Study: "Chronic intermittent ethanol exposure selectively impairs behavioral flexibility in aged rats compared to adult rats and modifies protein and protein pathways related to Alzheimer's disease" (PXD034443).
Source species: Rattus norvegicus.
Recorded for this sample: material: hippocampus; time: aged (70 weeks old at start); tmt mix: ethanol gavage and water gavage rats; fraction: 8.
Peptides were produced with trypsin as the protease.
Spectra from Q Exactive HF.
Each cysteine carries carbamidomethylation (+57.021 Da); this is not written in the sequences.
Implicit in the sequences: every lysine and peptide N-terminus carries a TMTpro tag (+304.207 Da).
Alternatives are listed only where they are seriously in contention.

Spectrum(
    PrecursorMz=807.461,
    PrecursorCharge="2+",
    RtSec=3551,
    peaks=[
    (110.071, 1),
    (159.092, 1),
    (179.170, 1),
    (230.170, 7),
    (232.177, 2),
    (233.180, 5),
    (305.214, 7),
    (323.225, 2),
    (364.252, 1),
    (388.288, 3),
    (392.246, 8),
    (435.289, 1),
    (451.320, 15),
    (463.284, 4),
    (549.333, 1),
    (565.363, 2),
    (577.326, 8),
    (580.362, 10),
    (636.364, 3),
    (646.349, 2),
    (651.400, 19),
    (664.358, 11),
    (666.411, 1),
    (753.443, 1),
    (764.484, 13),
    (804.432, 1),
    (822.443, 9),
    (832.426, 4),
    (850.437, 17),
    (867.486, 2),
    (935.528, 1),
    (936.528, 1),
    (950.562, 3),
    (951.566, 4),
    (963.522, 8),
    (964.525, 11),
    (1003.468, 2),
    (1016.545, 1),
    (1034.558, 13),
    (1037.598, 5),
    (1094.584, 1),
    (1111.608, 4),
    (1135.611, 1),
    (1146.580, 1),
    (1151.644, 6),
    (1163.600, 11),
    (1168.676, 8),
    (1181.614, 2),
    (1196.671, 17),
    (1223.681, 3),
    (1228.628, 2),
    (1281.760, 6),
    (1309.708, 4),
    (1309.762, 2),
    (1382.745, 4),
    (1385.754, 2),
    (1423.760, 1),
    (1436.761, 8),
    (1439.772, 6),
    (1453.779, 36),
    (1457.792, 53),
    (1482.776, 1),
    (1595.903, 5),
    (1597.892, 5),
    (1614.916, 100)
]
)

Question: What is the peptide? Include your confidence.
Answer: SANSWLAEK
How sure: high, 99%

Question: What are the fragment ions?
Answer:
* 451.32 = y1
* 580.36 = y2
* 651.40 = y3
* 764.48 = y4
* 950.56 = y5
* 1037.60 = y6
* 1151.64 = y7
* 392.25 = b1
* 463.28 = b2
* 577.33 = b3
* 664.36 = b4
* 850.44 = b5
* 963.52 = b6
* 1034.56 = b7
* 1163.60 = b8
* 646.35 = b4-H2O
* 832.43 = b5-H2O
* 1016.55 = b7-H2O
* 1146.58 = b8-NH3
* 364.25 = a1
* 435.29 = a2
* 549.33 = a3
* 636.36 = a4
* 822.44 = a5
* 935.53 = a6
* 1135.61 = a8
* 159.09 = imm. W
* 305.21 = cleaved tag
* 936.53 = a6 13C

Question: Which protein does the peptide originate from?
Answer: SBF1/SBF2 domain-containing protein (6430548M08Rikl, A6IZL7), residues 215 to 223.

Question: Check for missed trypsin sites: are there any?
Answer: Zero missed sites.

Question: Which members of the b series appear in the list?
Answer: b1, b2, b3, b4, b5, b6, b7 and b8.

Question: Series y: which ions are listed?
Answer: y1, y2, y3, y4, y5, y6 and y7.